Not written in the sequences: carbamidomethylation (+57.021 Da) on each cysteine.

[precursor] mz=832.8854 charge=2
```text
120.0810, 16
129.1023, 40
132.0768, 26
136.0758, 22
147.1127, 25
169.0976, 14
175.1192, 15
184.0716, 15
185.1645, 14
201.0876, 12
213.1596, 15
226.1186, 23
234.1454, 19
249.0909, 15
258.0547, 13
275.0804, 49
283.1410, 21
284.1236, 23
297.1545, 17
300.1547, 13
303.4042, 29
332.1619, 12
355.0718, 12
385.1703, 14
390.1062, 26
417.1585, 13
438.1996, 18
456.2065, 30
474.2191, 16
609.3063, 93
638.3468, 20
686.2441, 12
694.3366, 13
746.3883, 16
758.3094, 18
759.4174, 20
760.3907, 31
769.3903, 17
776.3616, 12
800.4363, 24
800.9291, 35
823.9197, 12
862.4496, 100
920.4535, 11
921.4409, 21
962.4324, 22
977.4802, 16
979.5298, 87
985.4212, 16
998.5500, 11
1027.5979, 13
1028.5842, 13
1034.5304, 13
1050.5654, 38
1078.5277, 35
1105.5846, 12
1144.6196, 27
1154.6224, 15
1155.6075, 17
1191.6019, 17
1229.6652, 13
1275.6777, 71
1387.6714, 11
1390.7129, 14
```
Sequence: NCDPQAPLCLYVSK (very likely, 90%)
Modified residues: only the fixed ones | Theoretical neutral mass: 1663.7698 Da | Error: -8.1 ppm | Bonds covered: 7 of 13 | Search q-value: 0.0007
Fragment matches: 129.1023 = y1-H2O, 136.0758 = imm(Y), 147.1127 = y1, 234.1454 = y2, 258.0547 = b2-NH3, 275.0804 = b2, 297.1545 = internal PQA, 390.1062 = b3, 638.3468 = y11²⁺, 746.3883 = internal PLCLYV, 769.3903 = y6, 979.5298 = y8, 1050.5654 = y9, 1275.6777 = y11, 1390.7129 = y12

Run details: Digested with trypsin. Fragment ions were generated by HCD.